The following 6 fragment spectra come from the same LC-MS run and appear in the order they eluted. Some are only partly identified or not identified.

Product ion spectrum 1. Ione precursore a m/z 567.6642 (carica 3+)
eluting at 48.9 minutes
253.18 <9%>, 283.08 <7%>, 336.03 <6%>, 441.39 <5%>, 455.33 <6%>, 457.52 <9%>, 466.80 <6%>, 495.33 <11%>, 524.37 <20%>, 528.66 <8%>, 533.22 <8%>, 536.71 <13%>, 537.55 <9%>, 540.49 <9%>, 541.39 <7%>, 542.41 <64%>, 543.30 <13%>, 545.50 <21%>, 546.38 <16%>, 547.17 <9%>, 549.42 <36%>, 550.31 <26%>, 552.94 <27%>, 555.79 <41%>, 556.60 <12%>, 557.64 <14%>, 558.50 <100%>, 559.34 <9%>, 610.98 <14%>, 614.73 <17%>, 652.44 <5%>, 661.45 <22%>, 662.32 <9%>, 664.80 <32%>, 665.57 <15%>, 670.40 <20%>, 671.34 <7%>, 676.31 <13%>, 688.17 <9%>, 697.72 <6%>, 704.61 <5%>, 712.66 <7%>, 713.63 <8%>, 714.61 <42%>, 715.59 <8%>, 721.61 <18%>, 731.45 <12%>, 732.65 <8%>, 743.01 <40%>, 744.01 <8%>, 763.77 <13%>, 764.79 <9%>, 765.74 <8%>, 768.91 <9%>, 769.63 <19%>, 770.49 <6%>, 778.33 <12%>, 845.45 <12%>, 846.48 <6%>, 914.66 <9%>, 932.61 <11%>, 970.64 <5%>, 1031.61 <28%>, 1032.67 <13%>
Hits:
1. (+57.02)-LRIQYGGSVKPANIK: 0.65
2. anything else: 0.35
Annotation: 542.41 = y5, 670.40 = y6, 336.03 = y6(2+), 769.63 = y7, 457.52 = y9(2+), 970.64 = y10, 688.17 = y13(2+), 731.45 = b5, 845.45 = b7, 932.61 = b8, 466.80 = b8(2+), 1031.61 = b9, 664.80 = b12(2+), 721.61 = b13(2+), 778.33 = b14(2+), 524.37 = y5-18, 652.44 = y6-18, 558.50 = y11-18(2+), 712.66 = b13-18(2+), 543.30 = y5 isotope, 671.34 = y6 isotope, 846.48 = b7 isotope, 1032.67 = b9 isotope

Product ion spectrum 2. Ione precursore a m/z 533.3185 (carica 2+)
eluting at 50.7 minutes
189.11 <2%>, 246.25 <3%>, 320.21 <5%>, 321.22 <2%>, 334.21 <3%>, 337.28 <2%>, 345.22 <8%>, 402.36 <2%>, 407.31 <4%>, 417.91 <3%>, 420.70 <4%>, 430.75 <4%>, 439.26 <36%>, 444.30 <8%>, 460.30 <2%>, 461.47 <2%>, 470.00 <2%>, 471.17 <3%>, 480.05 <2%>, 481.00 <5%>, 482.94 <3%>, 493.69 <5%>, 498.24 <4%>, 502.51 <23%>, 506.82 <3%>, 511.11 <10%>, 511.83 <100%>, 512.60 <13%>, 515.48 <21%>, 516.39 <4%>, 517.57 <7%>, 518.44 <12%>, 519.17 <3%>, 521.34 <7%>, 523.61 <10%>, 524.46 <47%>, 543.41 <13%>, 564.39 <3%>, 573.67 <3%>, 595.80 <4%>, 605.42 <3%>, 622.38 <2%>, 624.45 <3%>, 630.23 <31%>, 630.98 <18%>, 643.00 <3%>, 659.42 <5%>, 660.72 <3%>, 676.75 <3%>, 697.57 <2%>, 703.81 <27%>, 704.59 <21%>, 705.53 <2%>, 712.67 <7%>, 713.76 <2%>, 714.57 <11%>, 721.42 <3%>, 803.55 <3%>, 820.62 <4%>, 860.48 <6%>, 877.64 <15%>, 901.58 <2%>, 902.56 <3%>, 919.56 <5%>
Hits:
1. TSYK(+43.01)VVVVK: 0.90
Annotation: 246.25 = y2, 345.22 = y3, 444.30 = y4, 543.41 = y5, 714.57 = y6, 877.64 = y7, 439.26 = y7(2+), 189.11 = b2, 622.38 = b5, 721.42 = b6, 820.62 = b7, 919.56 = b8, 697.57 = y6-17, 334.21 = b3-18, 605.42 = b5-17, 803.55 = b7-17, 901.58 = b8-18, 902.56 = b8-17, 524.46 = precursor-18(2+)

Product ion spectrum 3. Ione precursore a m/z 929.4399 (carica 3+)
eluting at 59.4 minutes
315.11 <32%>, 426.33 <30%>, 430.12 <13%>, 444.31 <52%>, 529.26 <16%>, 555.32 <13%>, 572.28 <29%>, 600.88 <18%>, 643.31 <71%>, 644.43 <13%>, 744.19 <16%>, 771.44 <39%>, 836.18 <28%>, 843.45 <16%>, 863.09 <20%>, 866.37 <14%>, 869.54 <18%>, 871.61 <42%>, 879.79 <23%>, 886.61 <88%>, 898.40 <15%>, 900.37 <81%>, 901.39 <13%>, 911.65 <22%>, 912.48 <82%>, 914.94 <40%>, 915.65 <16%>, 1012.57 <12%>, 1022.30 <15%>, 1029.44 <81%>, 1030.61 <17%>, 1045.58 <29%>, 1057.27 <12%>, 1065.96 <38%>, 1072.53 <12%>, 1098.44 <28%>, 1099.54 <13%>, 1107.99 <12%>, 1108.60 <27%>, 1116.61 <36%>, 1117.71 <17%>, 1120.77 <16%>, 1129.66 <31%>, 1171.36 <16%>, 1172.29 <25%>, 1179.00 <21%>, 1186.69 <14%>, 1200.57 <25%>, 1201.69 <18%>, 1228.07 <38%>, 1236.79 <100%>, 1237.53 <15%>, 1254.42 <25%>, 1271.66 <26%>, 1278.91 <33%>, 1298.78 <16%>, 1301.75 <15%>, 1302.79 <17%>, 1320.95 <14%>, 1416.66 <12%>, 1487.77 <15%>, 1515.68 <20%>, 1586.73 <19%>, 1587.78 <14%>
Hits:
1. TEAQVQSTAEAGQDVAK(+43.01)EEQAQEPAK: 0.90
Annotation: 315.11 = y3, 444.31 = y4, 572.28 = y5, 643.31 = y6, 771.44 = y7, 900.37 = y8, 1029.44 = y9, 1200.57 = y10, 600.88 = y10(2+), 1271.66 = y11, 836.18 = y15(2+), 871.61 = y16(2+), 1022.30 = y19(2+), 1065.96 = y20(2+), 1129.66 = y21(2+), 1179.00 = y22(2+), 1278.91 = y24(2+), 430.12 = b4, 529.26 = b5, 744.19 = b7, 1045.58 = b10, 1116.61 = b11, 1301.75 = b13, 1416.66 = b14, 1515.68 = b15, 1586.73 = b16, 879.79 = b17(2+), 1072.53 = b20(2+), 1107.99 = b21(2+), 1172.29 = b22(2+), 1236.79 = b23(2+), 1320.95 = b25(2+), 555.32 = y5-17, 898.40 = b9-18, 1098.44 = b11-18, 644.43 = y6 isotope, 901.39 = y8 isotope, 1030.61 = y9 isotope, 1099.54 = b11-18 isotope, 1117.71 = b11 isotope, 1201.69 = y10 isotope, 1587.78 = b16 isotope

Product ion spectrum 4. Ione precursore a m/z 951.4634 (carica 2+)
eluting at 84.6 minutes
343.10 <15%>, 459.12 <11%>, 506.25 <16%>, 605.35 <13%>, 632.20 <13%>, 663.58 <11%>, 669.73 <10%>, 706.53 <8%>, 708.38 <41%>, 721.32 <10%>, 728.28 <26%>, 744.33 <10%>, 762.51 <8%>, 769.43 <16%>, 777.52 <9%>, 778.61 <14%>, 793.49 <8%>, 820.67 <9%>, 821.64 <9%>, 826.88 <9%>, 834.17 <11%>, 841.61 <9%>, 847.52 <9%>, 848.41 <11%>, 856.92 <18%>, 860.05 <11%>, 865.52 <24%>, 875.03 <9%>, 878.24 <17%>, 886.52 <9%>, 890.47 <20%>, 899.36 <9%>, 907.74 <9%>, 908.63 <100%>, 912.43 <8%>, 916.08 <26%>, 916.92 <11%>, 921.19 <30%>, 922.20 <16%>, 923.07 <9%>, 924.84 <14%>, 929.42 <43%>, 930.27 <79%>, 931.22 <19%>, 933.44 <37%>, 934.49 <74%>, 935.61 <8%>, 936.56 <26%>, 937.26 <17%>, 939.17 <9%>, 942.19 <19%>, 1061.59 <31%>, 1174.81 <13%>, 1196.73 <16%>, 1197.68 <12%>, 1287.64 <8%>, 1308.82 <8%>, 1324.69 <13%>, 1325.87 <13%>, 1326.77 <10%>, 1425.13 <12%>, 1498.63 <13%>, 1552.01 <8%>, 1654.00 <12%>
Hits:
1. (+43.01)-EINSQLLNGQSEAAAGKE: 0.85
2. anything else: 0.15
Annotation: 762.51 = y8, 890.47 = y9, 1061.59 = y11, 1174.81 = y12, 1287.64 = y13, 708.38 = y14(2+), 865.52 = y17(2+), 728.28 = b6, 841.61 = b7, 1498.63 = b14, 744.33 = y8-18, 1552.01 = b15-18, 459.12 = a4

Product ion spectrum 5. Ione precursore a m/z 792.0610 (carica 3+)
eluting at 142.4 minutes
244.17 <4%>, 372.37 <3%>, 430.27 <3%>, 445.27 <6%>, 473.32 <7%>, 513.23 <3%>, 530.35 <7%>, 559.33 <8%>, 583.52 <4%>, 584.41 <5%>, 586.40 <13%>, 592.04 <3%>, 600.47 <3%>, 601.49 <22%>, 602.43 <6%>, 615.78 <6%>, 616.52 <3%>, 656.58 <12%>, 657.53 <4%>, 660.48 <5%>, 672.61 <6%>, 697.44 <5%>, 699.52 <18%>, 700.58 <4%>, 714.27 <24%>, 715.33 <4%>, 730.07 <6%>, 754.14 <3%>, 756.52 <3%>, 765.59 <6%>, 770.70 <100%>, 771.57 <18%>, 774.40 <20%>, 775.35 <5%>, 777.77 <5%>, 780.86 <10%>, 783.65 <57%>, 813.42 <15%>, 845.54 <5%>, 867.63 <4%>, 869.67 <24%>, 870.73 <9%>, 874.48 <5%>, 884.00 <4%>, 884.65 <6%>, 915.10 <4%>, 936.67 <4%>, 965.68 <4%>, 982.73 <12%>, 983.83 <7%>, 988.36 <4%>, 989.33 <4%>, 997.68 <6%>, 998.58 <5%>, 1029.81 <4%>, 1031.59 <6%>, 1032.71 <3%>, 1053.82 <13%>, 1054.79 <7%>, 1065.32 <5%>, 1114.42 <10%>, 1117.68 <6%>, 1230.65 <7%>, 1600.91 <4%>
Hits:
1. (+43.01)-TMEERLANEILDAANNTGAAVK: 0.75
2. anything else: 0.25
Annotation: 445.27 = y5, 660.48 = y7, 774.40 = y8, 845.54 = y9, 1031.59 = y11, 874.48 = b7, 988.36 = b8, 1117.68 = b9, 559.33 = b9(2+), 1230.65 = b10, 672.61 = b11(2+), 730.07 = b12(2+), 765.59 = b13(2+), 1600.91 = b14, 915.10 = b16(2+), 965.68 = b17(2+), 1029.81 = b19(2+), 1065.32 = b20(2+), 1114.42 = b21(2+), 775.35 = y8 isotope, 1032.71 = y11 isotope

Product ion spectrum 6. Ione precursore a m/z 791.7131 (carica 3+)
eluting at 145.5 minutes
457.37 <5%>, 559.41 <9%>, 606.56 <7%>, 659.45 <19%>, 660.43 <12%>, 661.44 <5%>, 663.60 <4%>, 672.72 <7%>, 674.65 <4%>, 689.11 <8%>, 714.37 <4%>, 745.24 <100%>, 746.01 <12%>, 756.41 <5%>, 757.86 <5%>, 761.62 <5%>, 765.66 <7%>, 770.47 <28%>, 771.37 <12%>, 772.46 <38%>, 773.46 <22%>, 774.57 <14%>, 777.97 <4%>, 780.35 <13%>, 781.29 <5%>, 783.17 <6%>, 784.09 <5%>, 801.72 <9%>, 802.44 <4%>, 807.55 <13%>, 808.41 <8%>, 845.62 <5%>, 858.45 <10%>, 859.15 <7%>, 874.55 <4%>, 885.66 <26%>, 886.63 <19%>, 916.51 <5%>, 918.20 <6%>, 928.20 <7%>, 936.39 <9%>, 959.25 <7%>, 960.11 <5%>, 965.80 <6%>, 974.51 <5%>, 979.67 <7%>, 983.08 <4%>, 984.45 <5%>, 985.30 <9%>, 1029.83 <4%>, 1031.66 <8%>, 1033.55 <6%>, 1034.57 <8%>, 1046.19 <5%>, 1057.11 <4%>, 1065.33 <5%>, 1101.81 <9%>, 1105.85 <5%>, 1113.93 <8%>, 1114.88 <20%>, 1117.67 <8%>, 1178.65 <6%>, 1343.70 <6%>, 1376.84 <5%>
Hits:
1. (+43.01)-EAYDREPELDNLLLDSYFK: 0.85
2. anything else: 0.15
Annotation: 457.37 = y3, 659.45 = y5, 772.46 = y6, 885.66 = y7, 807.55 = b6, 1033.55 = b8, 745.24 = b12(2+), 801.72 = b13(2+), 959.25 = b16(2+), 773.46 = y6 isotope, 808.41 = b6 isotope

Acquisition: Sample source (organism): Bacillus subtilis subsp. subtilis str. 168. Cells sonicated; optional small-protein enrichment on 8.5 nm pore styrene-divinylbenzene resin; TCEP/iodoacetamide; digestion with trypsin, Lys-C or Arg-C (RapiGest in main experiment); C18 tips; nanoLC C18 20 cm; top20 CID on Orbitrap Elite or top10 HCD on Q Exactive. Conditions of this sample: strain: 168 trp+; material: cells; extract: Lys-C digest; method: LTQ Orbitrap Elite, CID. Proteins were proteolysed with trypsin. The data were collected using CID fragmentation. The fragment scans are low resolution (about ±0.5 m/z).